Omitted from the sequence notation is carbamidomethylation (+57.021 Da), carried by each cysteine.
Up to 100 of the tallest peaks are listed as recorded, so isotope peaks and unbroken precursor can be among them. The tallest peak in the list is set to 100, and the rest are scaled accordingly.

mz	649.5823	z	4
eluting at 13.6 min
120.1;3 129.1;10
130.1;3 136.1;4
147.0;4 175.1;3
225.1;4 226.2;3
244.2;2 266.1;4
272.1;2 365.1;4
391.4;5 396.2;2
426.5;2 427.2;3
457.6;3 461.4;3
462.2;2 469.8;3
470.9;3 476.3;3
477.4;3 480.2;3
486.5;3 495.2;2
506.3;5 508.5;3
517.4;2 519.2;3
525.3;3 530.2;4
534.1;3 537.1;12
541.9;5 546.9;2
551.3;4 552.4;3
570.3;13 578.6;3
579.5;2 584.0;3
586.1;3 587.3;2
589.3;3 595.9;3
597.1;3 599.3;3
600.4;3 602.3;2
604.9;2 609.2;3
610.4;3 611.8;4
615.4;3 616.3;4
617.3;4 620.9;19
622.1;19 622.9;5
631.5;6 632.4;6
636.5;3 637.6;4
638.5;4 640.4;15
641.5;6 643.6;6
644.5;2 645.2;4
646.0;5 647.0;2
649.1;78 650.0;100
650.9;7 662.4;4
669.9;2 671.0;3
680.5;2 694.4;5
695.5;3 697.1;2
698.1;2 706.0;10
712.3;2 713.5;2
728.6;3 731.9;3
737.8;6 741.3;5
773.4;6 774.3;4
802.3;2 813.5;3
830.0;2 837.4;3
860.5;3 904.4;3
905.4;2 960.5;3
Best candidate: KPLGPNNSNQASM(ox)TGAAASGSLPRPR, very high
Modified residues: oxidation on M13
Formula: C106H179N37O37S
Calculated mass: 2594.2983 Da
Precursor error: +0.7 ppm
Protein: CLIP-associating protein (chb, Q9NBD7)
Neutral mass: 2594.300 Da
Residues the ladder does not order: K1-G4, P5-N9, G15-L22, P23-R24
Fragment assignments:
y13^2 620.9
y12^2 570.3
y15^2 737.8
y16^2 773.4
y14^2 694.4
y4 525.3
y1 175.1
y17^2 837.4
b12^2 604.9
y2 272.1
b4 396.2

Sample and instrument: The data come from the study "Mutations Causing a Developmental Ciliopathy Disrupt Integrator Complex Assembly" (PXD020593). Species listed for the study: Drosophila melanogaster and Homo sapiens. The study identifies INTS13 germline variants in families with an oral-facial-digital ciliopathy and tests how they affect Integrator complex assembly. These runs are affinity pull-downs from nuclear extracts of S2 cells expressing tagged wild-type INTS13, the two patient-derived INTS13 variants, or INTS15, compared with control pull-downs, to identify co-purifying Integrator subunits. Proteins were digested with trypsin. For these measurements the instrument was Orbitrap Fusion. Fragment masses are of low resolution, good to about 0.5 m/z.